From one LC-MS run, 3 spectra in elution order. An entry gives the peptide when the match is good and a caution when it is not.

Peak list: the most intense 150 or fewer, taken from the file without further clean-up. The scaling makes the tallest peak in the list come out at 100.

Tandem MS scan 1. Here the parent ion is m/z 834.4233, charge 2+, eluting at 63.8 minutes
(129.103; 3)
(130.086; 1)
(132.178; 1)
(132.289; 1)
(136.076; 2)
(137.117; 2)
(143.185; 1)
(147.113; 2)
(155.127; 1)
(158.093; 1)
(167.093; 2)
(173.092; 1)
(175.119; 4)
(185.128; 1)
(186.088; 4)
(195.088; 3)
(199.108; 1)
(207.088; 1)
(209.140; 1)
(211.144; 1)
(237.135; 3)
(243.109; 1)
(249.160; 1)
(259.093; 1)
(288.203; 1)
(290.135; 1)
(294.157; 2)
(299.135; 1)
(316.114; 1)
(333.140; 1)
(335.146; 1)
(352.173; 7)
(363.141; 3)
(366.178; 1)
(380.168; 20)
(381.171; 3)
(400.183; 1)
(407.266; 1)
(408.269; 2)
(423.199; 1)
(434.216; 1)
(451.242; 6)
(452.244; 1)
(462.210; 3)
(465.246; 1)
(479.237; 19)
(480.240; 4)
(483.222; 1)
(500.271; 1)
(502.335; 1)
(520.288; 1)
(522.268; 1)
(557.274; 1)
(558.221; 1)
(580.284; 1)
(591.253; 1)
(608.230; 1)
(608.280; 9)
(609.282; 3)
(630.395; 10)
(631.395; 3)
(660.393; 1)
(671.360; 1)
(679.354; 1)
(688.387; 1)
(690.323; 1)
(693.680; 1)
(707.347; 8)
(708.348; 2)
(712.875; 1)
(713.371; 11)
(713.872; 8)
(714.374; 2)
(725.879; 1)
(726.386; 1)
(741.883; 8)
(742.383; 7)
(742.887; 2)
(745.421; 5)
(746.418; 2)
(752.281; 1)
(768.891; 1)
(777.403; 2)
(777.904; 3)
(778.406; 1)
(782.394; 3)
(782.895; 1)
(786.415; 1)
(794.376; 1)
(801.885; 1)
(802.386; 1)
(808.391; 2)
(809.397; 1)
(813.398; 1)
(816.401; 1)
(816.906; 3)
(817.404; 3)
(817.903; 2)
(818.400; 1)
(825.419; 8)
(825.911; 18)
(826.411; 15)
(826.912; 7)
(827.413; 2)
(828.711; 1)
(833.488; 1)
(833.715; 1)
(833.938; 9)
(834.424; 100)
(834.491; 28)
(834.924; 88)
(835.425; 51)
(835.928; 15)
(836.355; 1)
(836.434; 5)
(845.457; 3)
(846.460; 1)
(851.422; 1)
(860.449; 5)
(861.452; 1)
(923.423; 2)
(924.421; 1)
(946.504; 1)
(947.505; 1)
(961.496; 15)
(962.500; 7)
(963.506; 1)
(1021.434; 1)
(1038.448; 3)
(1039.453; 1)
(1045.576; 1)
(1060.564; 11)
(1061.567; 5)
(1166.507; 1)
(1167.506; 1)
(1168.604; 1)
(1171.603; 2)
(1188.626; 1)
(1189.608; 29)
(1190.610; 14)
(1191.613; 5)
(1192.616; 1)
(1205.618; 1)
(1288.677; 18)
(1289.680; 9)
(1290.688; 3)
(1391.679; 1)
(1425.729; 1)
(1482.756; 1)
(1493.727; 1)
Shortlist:
  NAGHVEVTN[Deamidated]DGATILR	99%
Theoretical neutral mass: 1666.8275 Da
Matched intensity: 83%
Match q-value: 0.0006
Protein's organism: Drosophila melanogaster
Stretches of unproven order: G11-A12, T13-I14
Fragment ions: 834.424: parent²⁺; 834.924: parent²⁺ iso1; 835.425: parent²⁺ iso2; 1189.608: y11; 380.168: b4; 479.237: b5; 825.911: parent-NH3²⁺; 1288.677: y12; 835.928: parent²⁺ iso3; 826.411: parent-NH3²⁺ iso1; 961.496: y9; 1190.610: y11 iso1; 1060.564: y10; 713.371: y13²⁺; 630.395: y6; 608.280: b6; 1289.680: y12 iso1; 741.883: y14²⁺; 825.419: parent-H2O²⁺; 713.872: y13²⁺ iso1; 707.347: b7; 742.383: y14²⁺ iso1; 352.173: a4; 826.912: parent-NH3²⁺ iso2; 962.500: y9 iso1; 451.242: a5; 1061.567: y10 iso1; 745.421: y7; 1191.613: y11 iso2; 860.449: y8; 480.240: b5 iso1; 175.119: y1; 186.088: b2; 1038.448: b10; 381.171: b4 iso1; 631.395: y6 iso1; 609.282: b6 iso1; 237.135: HV internal; 777.904: y15²⁺ iso1; 363.141: b4-NH3; 195.088: GH internal; 1290.688: y12 iso2; 708.348: b7 iso1; 923.423: b9; 1171.603: y11-H2O; 808.391: b8; 777.403: y15²⁺; 294.157: GHV internal; 742.887: y14²⁺ iso2; 167.093: GH-CO internal; 714.374: y13²⁺ iso2; 746.418: y7 iso1; 827.413: parent-NH3²⁺ iso3; 690.323: b7-NH3; 502.335: y4; 1039.453: b10 iso1; 288.203: y2; 423.199: GHVE internal; 158.093: a2; 861.452: y8 iso1; 591.253: b6-NH3; 452.244: a5 iso1; 1482.756: y14; 778.406: y15²⁺ iso2; 522.268: y10-NH3²⁺; 1192.616: y11 iso3; 1493.727: b15; 580.284: a6; 465.246: HVEV internal; 963.506: y9 iso2; 209.140: HV-CO internal; 366.178: HVE internal; 768.891: y15-NH3²⁺; 679.354: a7; 809.397: b8 iso1; 1166.507: b12; 924.421: b9 iso1; 1167.506: b12 iso1; 243.109: b3; 173.092: AT internal; 1425.729: y13

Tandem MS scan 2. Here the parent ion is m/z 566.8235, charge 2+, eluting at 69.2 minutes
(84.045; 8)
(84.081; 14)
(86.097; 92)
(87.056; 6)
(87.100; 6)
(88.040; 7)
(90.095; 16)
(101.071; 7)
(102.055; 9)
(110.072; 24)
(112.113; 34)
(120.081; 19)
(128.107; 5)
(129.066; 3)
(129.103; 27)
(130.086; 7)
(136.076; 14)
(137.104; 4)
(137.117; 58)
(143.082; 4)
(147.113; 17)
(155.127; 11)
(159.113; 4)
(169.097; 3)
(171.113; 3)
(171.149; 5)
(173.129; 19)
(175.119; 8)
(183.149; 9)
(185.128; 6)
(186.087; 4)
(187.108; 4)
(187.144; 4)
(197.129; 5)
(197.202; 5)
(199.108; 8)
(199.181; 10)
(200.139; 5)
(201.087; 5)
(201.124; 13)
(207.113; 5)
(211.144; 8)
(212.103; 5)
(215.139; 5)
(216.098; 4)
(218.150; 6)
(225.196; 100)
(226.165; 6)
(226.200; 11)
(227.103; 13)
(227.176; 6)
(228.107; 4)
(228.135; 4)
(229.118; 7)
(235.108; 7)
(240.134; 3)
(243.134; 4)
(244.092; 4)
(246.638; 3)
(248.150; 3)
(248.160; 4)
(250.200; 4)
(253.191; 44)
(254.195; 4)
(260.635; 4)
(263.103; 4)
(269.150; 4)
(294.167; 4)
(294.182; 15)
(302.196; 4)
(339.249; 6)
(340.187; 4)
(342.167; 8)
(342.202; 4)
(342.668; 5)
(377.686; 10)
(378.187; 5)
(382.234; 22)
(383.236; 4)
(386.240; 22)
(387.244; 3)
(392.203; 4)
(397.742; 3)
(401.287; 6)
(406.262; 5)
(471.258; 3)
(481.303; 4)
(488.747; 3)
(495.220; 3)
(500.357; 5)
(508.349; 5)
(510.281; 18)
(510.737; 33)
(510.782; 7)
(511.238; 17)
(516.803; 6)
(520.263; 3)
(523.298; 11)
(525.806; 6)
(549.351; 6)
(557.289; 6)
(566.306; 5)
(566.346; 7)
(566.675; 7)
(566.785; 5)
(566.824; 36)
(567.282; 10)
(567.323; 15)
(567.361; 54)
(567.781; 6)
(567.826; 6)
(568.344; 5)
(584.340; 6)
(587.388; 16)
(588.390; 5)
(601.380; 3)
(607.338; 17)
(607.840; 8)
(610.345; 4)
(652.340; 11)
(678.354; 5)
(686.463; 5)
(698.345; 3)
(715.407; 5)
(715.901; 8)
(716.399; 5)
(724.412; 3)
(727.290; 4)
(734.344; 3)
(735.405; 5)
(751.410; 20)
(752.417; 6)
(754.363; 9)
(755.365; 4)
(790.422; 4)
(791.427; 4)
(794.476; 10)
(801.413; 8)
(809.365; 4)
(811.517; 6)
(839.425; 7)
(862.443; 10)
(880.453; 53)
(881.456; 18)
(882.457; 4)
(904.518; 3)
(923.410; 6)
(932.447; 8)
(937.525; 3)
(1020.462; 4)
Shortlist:
  [Delta:H(2)C(2)]-LLEVEHPAAK	50%
Fragment ions: 225.196: a2; 86.097: immonium L/I; 880.453: y8; 253.191: b2; 566.824: parent²⁺; 112.113: a1; 129.103: y1-H2O; 110.072: immonium H; 386.240: y4; 382.234: b3; 751.410: y7; 881.456: y8 iso1; 147.113: y1; 567.323: parent²⁺ iso1; 84.081: immonium K-NH3; 201.124: y2-NH3; 226.200: a2 iso1; 652.340: y6; 523.298: y5; 862.443: y8-H2O; 102.055: immonium E; 84.045: immonium E-H2O; 229.118: EV internal; 130.086: y1-NH3; 752.417: y7 iso1; 87.100: immonium L/I iso1; 218.150: y2; 567.826: parent²⁺ iso2; 200.139: y2-H2O; 215.139: LE-CO internal; 882.457: y8 iso2; 481.303: b4; 254.195: b2 iso1; 243.134: LE internal; 143.082: AA internal; 342.202: LEV internal; 610.345: b5; 383.236: b3 iso1; 495.220: EVEH internal; 387.244: y4 iso1; 169.097: PA internal; 240.134: PAA internal

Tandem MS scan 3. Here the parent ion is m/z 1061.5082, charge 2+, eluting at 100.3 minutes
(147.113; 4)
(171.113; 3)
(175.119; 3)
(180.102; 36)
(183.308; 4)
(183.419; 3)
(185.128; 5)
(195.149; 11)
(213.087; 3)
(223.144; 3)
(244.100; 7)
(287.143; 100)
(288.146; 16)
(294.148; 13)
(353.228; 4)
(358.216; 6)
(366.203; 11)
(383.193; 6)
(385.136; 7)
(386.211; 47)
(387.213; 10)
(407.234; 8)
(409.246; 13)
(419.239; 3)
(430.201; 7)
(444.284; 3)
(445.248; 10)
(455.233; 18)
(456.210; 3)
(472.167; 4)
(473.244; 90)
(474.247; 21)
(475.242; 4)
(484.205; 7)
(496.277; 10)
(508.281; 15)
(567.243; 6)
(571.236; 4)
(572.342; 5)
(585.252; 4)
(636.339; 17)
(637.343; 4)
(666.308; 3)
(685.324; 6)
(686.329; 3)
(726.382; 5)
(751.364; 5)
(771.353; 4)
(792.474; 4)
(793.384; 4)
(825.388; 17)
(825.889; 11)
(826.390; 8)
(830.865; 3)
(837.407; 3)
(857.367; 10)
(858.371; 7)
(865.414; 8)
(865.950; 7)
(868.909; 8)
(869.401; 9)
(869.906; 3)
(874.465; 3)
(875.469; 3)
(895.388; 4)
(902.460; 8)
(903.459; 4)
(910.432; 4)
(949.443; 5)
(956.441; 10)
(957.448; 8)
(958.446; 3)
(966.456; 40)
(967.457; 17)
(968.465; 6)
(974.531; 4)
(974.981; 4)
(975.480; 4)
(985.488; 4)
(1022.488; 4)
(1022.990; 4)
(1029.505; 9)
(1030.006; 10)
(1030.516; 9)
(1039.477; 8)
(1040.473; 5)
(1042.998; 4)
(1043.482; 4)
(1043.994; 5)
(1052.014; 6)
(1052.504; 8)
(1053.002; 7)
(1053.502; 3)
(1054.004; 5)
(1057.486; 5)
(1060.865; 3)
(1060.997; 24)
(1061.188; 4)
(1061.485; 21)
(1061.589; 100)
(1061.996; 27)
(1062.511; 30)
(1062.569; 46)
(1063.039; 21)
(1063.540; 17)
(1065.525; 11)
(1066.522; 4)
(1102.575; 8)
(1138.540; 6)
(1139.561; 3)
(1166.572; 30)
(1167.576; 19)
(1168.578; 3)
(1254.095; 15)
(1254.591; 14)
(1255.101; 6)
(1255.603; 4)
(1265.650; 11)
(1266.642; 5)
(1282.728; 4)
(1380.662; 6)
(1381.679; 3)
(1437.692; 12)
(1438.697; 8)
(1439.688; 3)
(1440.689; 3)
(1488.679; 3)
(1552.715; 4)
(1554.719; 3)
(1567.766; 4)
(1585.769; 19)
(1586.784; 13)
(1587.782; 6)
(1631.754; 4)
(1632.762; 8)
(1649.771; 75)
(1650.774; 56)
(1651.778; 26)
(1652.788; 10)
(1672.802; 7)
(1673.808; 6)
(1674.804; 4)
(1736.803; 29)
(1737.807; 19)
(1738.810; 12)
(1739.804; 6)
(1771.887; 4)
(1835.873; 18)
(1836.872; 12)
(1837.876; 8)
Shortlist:
  [Acetyl]-IMVSPDGDVTVTNDGATIM[Oxidation]K	80%
Fragment ions: 287.143: b2; 473.244: b4; 1649.771: y16; 1650.774: y16 iso1; 386.211: b3; 966.456: y9; 1166.572: y11; 1736.803: y17; 1651.778: y16 iso2; 474.247: b4 iso1; 1585.769: y16-CH4SO; 1737.807: y17 iso1; 1167.576: y11 iso1; 455.233: b4-H2O; 1835.873: y18; 967.457: y9 iso1; 636.339: y6; 825.388: y16²⁺; 288.146: b2 iso1; 508.281: y4; 294.148: y2; 1586.784: y16-CH4SO iso1; 1437.692: y14; 1738.810: y17 iso2; 1836.872: y18 iso1; 825.889: y16²⁺ iso1; 1065.525: y10; 1265.650: y12; 445.248: a4; 387.213: b3 iso1; 1652.788: y16 iso3; 857.367: b8; 1030.006: parent-CH4SO²⁺ iso1; 956.441: b9; 1030.516: parent-CH4SO²⁺ iso2; 1029.505: parent-CH4SO²⁺; 902.460: y9-CH4SO; 1052.504: parent-H2O²⁺; 1837.876: y18 iso2; 1438.697: y14 iso1; 868.909: y17²⁺; 407.234: y3; 865.414: y8; 957.448: b9 iso1; 826.390: y16²⁺ iso2; 1039.477: b10-H2O; 1102.575: y11-CH4SO; 385.136: PDGD internal; 484.205: PDGDV internal; 1672.802: y17-CH4SO; 858.371: b8 iso1; 1053.002: parent-H2O²⁺ iso1; 1138.540: b11-H2O; 358.216: a3; 968.465: y9 iso2; 685.324: b6; 1673.808: y17-CH4SO iso1; 1380.662: y13; 1587.782: y16-CH4SO iso2; 1739.804: y17 iso3; 1040.473: b10-H2O iso1; 1057.486: b10; 1054.004: parent-H2O²⁺ iso3; 572.342: y6-CH4SO; 1266.642: y12 iso1; 751.364: y7; 147.113: y1; 637.343: y6 iso1; 903.459: y9-CH4SO iso1; 1674.804: y17-CH4SO iso2; 1066.522: y10 iso1; 1552.715: y15; 585.252: PDGDVT internal; 1631.754: y16-H2O; 1440.689: y14 iso3; 213.087: PD internal; 444.284: y4-CH4SO; 1168.578: y11 iso2; 686.329: b6 iso1; 1053.502: parent-H2O²⁺ iso2; 958.446: b9 iso2; 1439.688: y14 iso2

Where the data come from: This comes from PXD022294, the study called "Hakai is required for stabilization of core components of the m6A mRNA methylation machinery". This one is from Drosophila melanogaster. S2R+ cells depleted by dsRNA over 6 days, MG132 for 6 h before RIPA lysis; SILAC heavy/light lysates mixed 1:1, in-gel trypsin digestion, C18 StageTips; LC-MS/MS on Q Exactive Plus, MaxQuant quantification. Protein digestion was performed with trypsin. Spectra from Q Exactive Plus, fragmentation method HCD.